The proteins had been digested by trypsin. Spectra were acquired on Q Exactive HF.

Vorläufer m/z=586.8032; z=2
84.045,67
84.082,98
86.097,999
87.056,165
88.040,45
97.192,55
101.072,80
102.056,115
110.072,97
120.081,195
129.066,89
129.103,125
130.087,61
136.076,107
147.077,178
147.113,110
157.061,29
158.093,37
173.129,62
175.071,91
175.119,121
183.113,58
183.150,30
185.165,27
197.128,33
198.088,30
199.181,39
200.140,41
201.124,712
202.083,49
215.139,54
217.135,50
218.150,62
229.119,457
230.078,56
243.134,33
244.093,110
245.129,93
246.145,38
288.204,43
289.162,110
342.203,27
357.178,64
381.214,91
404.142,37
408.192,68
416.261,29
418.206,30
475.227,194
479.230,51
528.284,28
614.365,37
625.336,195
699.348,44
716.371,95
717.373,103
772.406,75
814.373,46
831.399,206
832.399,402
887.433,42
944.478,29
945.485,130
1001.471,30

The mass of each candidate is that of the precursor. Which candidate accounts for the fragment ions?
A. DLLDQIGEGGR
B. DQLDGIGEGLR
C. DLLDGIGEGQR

It's A: DLLDQIGEGGR. The counts of b and y ions that match are 9 for A, 4 for B and 6 for C.

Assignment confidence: confident, 99%
Assignments: immonium E-H2O 84.045; immonium L/I 86.097; a_1 88.040; immonium Q 101.072; immonium E 102.056; y_1-NH3 158.093; y_1 175.119; a_2 201.124; b_2 229.119; internal DQ 244.093; y_3 289.162; b_3 342.203; internal LDQ 357.178; y_4 418.206; y_5 475.227; y_7-NH3 699.348; y_7 716.371; y_8-NH3 814.373; y_8 831.399; y_9 944.478